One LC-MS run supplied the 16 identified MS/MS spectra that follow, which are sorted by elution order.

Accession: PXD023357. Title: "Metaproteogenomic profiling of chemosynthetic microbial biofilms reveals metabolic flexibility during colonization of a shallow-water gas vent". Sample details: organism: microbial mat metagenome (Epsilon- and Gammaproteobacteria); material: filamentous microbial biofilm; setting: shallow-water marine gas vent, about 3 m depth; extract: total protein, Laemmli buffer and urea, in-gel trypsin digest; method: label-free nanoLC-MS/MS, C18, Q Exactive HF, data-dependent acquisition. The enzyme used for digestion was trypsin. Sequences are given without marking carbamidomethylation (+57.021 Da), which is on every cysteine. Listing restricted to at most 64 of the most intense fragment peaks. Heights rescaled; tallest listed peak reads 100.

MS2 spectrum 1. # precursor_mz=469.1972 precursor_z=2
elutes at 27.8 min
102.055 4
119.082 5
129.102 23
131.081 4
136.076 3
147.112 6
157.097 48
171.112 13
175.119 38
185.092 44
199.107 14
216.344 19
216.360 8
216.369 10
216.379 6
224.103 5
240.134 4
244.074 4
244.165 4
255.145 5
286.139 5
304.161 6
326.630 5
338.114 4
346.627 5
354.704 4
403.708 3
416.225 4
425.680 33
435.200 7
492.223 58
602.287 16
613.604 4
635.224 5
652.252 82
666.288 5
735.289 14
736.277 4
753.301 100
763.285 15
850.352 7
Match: SPTCGMER 0.99
Modified residues: only the fixed ones
Interpreted peaks: imm E 102.055, a2 157.097, int. PT-CO 171.112, y1 175.119, b2 185.092, int. PT 199.107, b3 286.139, y2 304.161, y5++ 326.630, y7++ 425.680, y3 435.200, y4 492.223, y5-NH3 635.224, y5 652.252, y6-H2O 735.289, y6-NH3 736.277, y6 753.301, y7 850.352

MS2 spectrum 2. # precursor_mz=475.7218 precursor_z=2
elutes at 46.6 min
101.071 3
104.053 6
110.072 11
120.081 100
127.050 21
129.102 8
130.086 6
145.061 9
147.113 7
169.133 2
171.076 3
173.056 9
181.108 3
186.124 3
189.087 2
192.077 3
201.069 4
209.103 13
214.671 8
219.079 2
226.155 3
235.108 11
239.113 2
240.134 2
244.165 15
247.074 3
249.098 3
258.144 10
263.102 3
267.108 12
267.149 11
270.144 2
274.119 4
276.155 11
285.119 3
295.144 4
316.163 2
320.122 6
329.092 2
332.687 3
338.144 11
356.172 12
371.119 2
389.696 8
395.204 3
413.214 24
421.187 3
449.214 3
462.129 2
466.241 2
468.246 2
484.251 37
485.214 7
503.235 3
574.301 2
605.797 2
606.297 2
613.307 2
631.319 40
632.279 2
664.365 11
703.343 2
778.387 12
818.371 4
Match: GDFFAHEK 0.99
Modified residues: none
Interpreted peaks: imm H 110.072, imm F 120.081, y1-H2O 129.102, y1-NH3 130.086, a2 145.061, y1 147.113, b2 173.056, int. AH-CO 181.108, int. AH 209.103, int. DF-CO 235.108, int. HE-CO 239.113, int. HE-H2O 249.098, y2-H2O 258.144, int. DF 263.102, int. HE 267.108, int. FF-CO 267.149, y2 276.155, int. FF 295.144, y5++ 316.163, b3 320.122, b6++ 338.144, int. FAH 356.172, y6++ 389.696, y3-H2O 395.204, y3 413.214, y4-H2O 466.241, y4 484.251, int. FAHE 485.214, y5-H2O 613.307, y5 631.319, y6 778.387

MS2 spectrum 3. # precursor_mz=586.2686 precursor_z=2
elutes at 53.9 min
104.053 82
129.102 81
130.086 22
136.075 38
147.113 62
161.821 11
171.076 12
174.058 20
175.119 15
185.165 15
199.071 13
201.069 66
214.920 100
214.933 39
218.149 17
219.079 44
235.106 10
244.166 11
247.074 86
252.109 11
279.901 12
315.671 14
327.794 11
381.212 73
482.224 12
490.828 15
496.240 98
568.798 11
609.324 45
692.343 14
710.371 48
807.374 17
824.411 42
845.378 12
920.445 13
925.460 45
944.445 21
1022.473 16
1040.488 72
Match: MDTNTIDYAK 0.99
Modified residues: none
Interpreted peaks: imm M 104.053, y1-H2O 129.102, y1-NH3 130.086, imm Y 136.075, y1 147.113, y2 218.149, a2 219.079, int. YA 235.106, b2 247.074, y3 381.212, y4 496.240, y5 609.324, y6 710.371, y7 824.411, y8 925.460, y9-H2O 1022.473, y9 1040.488

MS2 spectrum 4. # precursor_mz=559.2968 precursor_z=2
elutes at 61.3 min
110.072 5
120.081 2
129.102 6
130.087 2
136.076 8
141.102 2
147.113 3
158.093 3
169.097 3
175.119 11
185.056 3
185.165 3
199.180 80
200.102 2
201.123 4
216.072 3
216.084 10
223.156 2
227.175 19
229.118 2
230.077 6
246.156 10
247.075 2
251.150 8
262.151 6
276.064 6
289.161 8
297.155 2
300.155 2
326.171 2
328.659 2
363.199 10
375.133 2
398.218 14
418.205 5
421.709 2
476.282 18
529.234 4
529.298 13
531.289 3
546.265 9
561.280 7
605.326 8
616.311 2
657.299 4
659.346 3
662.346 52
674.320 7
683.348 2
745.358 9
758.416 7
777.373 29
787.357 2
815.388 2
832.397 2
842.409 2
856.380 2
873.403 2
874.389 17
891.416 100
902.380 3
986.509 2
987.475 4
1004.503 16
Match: LLNDGELTSR 0.99
Modified residues: none
Interpreted peaks: y1-NH3 158.093, y1 175.119, a2 199.180, b2 227.175, int. ND 230.077, y2 262.151, int. GEL 300.155, y3 363.199, y4 476.282, y5 605.326, y6 662.346, y7 777.373, y8-H2O 873.403, y8-NH3 874.389, y8 891.416, y9-NH3 987.475, y9 1004.503

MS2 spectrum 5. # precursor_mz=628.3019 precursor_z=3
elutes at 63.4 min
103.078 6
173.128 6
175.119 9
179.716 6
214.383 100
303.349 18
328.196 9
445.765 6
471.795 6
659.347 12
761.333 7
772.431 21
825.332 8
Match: KGAAPFSITGQCNAM[Oxidation]GTR 0.90
Modified residues: oxidation on M15
Interpreted peaks: y1 175.119, b4 328.196, b7 659.347, y7-CH4SO 761.333, b8 772.431, y7 825.332

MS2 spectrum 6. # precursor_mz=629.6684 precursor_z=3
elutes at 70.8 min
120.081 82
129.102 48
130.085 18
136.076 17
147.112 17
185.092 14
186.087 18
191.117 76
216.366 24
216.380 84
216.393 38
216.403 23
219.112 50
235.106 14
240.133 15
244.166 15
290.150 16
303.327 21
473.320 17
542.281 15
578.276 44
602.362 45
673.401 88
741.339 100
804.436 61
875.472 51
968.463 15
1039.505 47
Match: EKHFITGAQAMAEAVKR 0.90
Modified residues: none
Interpreted peaks: imm F 120.081, b2-H2O 240.133, y4 473.320, b4 542.281, y5 602.362, y6 673.401, y7 804.436, y8 875.472

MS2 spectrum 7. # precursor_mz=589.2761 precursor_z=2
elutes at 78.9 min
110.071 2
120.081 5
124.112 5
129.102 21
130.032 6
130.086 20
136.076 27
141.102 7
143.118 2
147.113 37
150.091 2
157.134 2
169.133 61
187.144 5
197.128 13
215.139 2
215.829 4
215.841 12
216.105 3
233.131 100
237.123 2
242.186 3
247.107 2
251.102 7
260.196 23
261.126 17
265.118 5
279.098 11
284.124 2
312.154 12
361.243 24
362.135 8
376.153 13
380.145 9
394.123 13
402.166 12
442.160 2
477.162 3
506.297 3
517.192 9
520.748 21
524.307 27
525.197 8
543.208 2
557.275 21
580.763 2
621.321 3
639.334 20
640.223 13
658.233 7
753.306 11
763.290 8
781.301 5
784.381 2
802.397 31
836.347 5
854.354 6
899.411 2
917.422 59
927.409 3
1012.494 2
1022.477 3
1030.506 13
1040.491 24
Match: M[Oxidation]LDYDYTIK 0.99
Modified residues: oxidation on M1
Interpreted peaks: y1-H2O 129.102, y1-NH3 130.086, imm Y 136.076, y1 147.113, int. TI-CO 187.144, b2-CH4SO 197.128, int. TI 215.139, a2 233.131, int. YT-CO 237.123, y2-H2O 242.186, int. YT-H2O 247.107, int. DY-CO 251.102, y2 260.196, b2 261.126, int. YT 265.118, int. DY 279.098, b3-CH4SO 312.154, y3 361.243, int. DYT-H2O 362.135, b3 376.153, int. DYT 380.145, int. DYD 394.123, int. YDY 442.160, y4-H2O 506.297, y4 524.307, int. YDYT 543.208, p-CH4SO++ 557.275, p-NH3++ 580.763, y5-H2O 621.321, y5 639.334, b6-CH4SO 753.306, y6-H2O 784.381, y6 802.397, b7-CH4SO 854.354, y7-H2O 899.411, y7 917.422, y8-H2O 1012.494, y8 1030.506

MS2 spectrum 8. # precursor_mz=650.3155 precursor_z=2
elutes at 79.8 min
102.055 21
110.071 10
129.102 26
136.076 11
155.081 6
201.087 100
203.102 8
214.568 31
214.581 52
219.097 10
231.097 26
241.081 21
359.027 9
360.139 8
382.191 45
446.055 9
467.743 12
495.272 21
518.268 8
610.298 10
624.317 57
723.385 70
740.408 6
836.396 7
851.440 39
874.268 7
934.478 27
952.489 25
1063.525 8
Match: IMHLEVQTEEA 0.99
Modified residues: none
Interpreted peaks: imm E 102.055, imm H 110.071, y2-H2O 201.087, int. TE-CO 203.102, y2 219.097, int. TE 231.097, int. TEE 360.139, b3 382.191, b8-H2O++ 467.743, b4 495.272, b5 624.317, b6 723.385, b7 851.440, b8-H2O 934.478, b8 952.489, b9-H2O 1063.525

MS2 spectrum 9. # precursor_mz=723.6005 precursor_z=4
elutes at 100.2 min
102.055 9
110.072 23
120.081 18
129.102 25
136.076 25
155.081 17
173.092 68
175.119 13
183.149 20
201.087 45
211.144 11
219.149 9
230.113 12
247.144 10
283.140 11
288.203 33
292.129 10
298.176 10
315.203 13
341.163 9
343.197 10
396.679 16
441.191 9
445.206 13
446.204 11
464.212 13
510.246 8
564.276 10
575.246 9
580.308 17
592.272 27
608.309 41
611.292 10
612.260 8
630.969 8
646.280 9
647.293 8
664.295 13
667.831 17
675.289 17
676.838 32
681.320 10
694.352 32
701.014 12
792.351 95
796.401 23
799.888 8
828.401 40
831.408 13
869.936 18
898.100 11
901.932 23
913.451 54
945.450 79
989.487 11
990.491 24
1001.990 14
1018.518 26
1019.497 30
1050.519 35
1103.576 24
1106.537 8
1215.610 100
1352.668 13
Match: AEGENYKPLSFGM[Oxidation]VHPVSTHNYELR 0.98
Modified residues: oxidation on M13
Interpreted peaks: imm E 102.055, imm H 110.072, imm F 120.081, imm Y 136.076, a2 173.092, y1 175.119, int. PL-CO 183.149, b2 201.087, int. PL 211.144, a3 230.113, y2 288.203, int. SFG 292.129, int. PLS 298.176, b7++ 396.679, int. GM[Oxidation]VH 441.191, b8++ 445.206, y8++ 510.246, y4 580.308, y10++ 608.309, y11-H2O++ 667.831, y11++ 676.838, y5 694.352, b7 792.351, y14-CH4SO++ 796.401, y13++ 799.888, y14++ 828.401, y6 831.408, y15-CH4SO++ 869.936, y15++ 901.932, y16-CH4SO++ 913.451, y16++ 945.450, y17++ 1001.990, y18-CH4SO++ 1018.518, y8 1019.497, y18++ 1050.519, y10 1215.610, y11 1352.668

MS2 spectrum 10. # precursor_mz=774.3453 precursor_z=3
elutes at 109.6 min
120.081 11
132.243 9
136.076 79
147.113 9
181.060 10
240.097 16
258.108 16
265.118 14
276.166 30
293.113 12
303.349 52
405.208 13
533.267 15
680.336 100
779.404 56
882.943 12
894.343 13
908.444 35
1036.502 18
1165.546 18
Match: QSEAYEDGIYEQEVFQETR 0.90
Modified residues: none
Interpreted peaks: imm F 120.081, imm Y 136.076, int. EQ-H2O 240.097, int. EQ 258.108, int. YE-CO 265.118, y2 276.166, int. YE 293.113, y3 405.208, y4 533.267, y5 680.336, y6 779.404, y7 908.444, y8 1036.502, y9 1165.546

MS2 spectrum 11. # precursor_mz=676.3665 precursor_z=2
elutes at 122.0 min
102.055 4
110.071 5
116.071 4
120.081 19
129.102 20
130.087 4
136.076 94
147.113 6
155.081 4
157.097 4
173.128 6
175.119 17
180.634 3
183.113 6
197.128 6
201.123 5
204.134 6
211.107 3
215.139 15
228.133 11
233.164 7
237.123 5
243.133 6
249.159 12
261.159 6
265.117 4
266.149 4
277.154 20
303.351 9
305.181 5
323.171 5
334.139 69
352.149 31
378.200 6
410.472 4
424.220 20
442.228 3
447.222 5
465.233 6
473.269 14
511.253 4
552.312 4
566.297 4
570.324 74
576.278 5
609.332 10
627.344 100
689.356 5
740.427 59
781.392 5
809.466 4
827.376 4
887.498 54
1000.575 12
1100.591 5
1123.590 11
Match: STYLFLGPPATGK 0.99
Modified residues: none
Interpreted peaks: imm F 120.081, y1-H2O 129.102, y1-NH3 130.087, imm Y 136.076, y1 147.113, int. GP 155.081, y2 204.134, int. LF-CO 233.164, int. TY-CO 237.123, int. LF 261.159, int. TY 265.117, int. PPA 266.149, y6-NH3++ 277.154, y3 305.181, int. GPPA 323.171, b3-H2O 334.139, b3 352.149, int. TYL 378.200, int. YLF 424.220, b4-H2O 447.222, b4 465.233, y5 473.269, y6-H2O 552.312, y6 570.324, y7-H2O 609.332, y7 627.344, y8 740.427, y9 887.498, y10 1000.575

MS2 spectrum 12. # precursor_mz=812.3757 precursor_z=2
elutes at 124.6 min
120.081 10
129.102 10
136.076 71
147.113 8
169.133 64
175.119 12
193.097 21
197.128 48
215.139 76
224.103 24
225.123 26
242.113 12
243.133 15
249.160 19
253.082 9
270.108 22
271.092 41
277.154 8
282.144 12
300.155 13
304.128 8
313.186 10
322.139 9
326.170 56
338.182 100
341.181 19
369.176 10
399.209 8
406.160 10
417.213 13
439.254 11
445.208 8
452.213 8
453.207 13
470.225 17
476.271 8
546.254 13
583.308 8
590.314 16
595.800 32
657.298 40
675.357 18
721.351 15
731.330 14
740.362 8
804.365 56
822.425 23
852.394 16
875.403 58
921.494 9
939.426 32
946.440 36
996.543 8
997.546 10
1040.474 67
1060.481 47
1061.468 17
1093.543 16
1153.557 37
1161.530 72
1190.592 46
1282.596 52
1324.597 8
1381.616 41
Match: EIGYTNAAFGFDYR 0.99
Modified residues: none
Interpreted peaks: imm F 120.081, imm Y 136.076, y1 175.119, a2 215.139, b2-H2O 225.123, b2 243.133, b3-H2O 282.144, b3 300.155, int. GYT-H2O 304.128, int. GYT 322.139, y2 338.182, b4-H2O 445.208, y3 453.207, b5-H2O 546.254, y5 657.298, b7-H2O 731.330, y6 804.365, y7 875.403, y8 946.440, y9 1060.481, y10 1161.530, y11 1324.597, y12 1381.616

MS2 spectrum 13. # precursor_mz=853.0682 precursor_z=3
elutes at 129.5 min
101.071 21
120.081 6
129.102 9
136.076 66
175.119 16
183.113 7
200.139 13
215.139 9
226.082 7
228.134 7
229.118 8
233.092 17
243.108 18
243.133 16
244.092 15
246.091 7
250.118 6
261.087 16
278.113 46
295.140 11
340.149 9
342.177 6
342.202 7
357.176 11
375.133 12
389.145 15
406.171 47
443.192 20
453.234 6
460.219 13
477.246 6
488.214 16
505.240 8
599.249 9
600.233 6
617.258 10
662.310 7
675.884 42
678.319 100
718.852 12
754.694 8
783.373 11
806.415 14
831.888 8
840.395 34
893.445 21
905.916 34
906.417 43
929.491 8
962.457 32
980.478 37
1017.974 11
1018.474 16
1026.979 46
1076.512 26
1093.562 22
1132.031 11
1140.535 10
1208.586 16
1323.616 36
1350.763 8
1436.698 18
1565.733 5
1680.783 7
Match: YNQVEMLNQIDDLSSKPNYER isolated at M+1 0.90
Modified residues: none
Interpreted peaks: imm Q 101.071, imm Y 136.076, y1 175.119, int. QV-CO 200.139, int. QV 228.134, int. VE 229.118, int. NQ 243.108, a2 250.118, b2-NH3 261.087, b2 278.113, int. NQV 342.177, int. QVE 357.176, b3-NH3 389.145, b3 406.171, a4 477.246, b4-NH3 488.214, b4 505.240, b5-NH3 617.258, y11++ 662.310, y5 678.319, y12++ 718.852, y6 806.415, y7 893.445, y8 980.478, y17-NH3++ 1017.974, y17-NH3++ 13C 1018.474, y9 1093.562, y10 1208.586, y11 1323.616, y12 1436.698

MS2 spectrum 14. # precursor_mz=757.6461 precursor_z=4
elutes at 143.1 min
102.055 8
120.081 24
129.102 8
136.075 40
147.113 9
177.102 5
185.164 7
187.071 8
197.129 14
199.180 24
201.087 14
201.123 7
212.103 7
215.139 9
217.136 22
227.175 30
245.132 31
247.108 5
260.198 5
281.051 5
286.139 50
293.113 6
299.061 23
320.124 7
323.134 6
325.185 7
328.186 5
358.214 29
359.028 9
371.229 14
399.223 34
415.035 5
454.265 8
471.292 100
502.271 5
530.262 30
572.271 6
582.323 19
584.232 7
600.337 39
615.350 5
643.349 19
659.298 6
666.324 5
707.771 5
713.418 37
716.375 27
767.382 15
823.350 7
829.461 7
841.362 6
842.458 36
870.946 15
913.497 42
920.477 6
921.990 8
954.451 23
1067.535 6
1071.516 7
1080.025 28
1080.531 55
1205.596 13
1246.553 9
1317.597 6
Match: ADVIMILLPDENQKEIYEAEIEPNLK 0.99
Modified residues: none
Interpreted peaks: imm E 102.055, y1-H2O 129.102, imm Y 136.075, y1 147.113, b2 187.071, int. IL-CO 199.180, int. EA 201.087, int. PN 212.103, int. IM-CO 217.136, int. IL 227.175, int. IM 245.132, y2 260.198, b3 286.139, int. YE 293.113, int. PNL 325.185, int. DVI 328.186, int. IMI 358.214, a4 371.229, b4 399.223, y4-NH3 454.265, y4 471.292, a5 502.271, b5 530.262, y5-H2O 582.323, int. PDENQ 584.232, y5 600.337, a6 615.350, b6 643.349, y6 713.418, y7 842.458, y8 913.497, y18-NH3++ 1071.516, y18++ 1080.025, y18++ 13C 1080.531, y10 1205.596

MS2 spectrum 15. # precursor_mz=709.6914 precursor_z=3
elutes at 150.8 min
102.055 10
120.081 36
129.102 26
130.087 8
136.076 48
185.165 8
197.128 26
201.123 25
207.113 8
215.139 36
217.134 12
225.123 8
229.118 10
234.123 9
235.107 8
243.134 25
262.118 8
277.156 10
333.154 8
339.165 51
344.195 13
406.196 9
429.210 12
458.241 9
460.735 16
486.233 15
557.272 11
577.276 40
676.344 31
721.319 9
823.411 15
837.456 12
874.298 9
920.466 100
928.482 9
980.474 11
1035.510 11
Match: ELNFAYLEINPFVMQGNK 0.90
Modified residues: none
Interpreted peaks: a1 102.055, imm F 120.081, y1-H2O 129.102, y1-NH3 130.087, imm Y 136.076, int. AY-CO 207.113, a2 215.139, b2-H2O 225.123, int. NF-CO 234.123, int. AY 235.107, b2 243.134, int. NF 262.118, int. YL 277.156, int. NFA 333.154, b3-H2O 339.165, int. PFV 344.195, int. YLE 406.196, y4-NH3 429.210, int. NPFV 458.241, y8++ 460.735, b4-H2O 486.233, b5-H2O 557.272, y5 577.276, y6 676.344, b6-NH3 721.319, y7 823.411, y8 920.466, b8 980.474

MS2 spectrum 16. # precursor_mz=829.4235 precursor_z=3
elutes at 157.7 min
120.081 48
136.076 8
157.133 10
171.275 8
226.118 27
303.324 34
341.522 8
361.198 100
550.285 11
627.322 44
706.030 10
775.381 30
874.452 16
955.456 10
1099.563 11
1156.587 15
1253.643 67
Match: ALLTM[Oxidation]DNPTIFPGPQVLWDWR 0.90
Modified residues: oxidation on M5
Interpreted peaks: imm F 120.081, a2 157.133, int. PQ 226.118, y2 361.198, y8++ 550.285, y10++ 627.322, y6 874.452, b9-H2O 955.456, y8 1099.563, y9 1156.587, y10 1253.643